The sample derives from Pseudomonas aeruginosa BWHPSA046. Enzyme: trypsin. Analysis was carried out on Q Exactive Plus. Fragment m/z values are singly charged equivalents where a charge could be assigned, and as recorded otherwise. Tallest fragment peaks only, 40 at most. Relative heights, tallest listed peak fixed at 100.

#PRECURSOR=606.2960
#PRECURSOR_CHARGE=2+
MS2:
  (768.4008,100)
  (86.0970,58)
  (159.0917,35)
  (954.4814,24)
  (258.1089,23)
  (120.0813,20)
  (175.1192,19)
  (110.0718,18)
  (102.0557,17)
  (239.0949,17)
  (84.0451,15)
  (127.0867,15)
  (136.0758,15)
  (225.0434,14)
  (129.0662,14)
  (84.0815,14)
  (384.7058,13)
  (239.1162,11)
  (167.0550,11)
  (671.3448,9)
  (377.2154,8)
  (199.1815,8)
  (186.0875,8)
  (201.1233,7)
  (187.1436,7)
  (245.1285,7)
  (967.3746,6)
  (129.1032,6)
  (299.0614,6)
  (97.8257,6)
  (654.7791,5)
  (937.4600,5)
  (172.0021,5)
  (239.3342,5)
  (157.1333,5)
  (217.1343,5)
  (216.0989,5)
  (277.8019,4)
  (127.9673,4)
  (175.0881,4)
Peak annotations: y1 +R = 175.1192 | y3 +TT = 377.2154 | y5 +FF = 671.3448 | y6 +P = 768.4008 | y6^2 = 384.7058 | y7 +W = 954.4814 | b2 +EQ = 258.1089 | y7-NH3 = 937.4600 | a1 = 102.0557 | internal PF-CO = 217.1343 | internal PF = 245.1285 | immonium E-H2O = 84.0451 | immonium F = 120.0813 | immonium W = 159.0917
Top candidate: EQWPFFTTR (99%)
PTMs: none
Chemical formula: C58H78N14O15
Cleavages seen: 5 of 8
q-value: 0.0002
Taxon: Pseudomonas aeruginosa